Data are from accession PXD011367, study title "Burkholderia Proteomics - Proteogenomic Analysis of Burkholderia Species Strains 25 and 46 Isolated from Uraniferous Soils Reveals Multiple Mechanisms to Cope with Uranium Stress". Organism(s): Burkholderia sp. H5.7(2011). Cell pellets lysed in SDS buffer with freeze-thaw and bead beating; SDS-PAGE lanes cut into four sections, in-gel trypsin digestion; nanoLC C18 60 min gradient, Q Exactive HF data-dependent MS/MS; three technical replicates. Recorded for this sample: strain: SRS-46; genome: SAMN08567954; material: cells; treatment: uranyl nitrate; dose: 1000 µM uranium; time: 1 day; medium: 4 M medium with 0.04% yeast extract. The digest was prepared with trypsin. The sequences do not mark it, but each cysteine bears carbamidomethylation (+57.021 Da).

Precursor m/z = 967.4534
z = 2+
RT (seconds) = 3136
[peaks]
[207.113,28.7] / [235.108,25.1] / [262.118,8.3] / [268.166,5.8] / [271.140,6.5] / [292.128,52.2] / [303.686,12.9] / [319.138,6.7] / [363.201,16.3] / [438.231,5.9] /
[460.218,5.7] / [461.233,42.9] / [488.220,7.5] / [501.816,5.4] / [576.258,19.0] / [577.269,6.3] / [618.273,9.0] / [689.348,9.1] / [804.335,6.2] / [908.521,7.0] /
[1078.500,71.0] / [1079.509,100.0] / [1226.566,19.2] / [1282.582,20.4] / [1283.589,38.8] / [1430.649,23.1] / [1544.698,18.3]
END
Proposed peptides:
1. SFGVNFGFPYELDGEQK (0.90)
Mods: none; Theoretical neutral mass: 1932.8894 Da; Explained intensity: 53%; Observed mass: 1932.892 Da
Peak assignments: 207.113 (a2) | 235.108 (b2) | 262.118 (int(NF)) | 271.140 (int(GVN)) | 292.128 (b3) | 319.138 (int(NFG)) | 461.233 (y4) | 488.220 (b5-NH3) | 576.258 (y5) | 618.273 (int(PYELD)) | 689.348 (y6) | 1078.500 (y9) | 1282.582 (y11)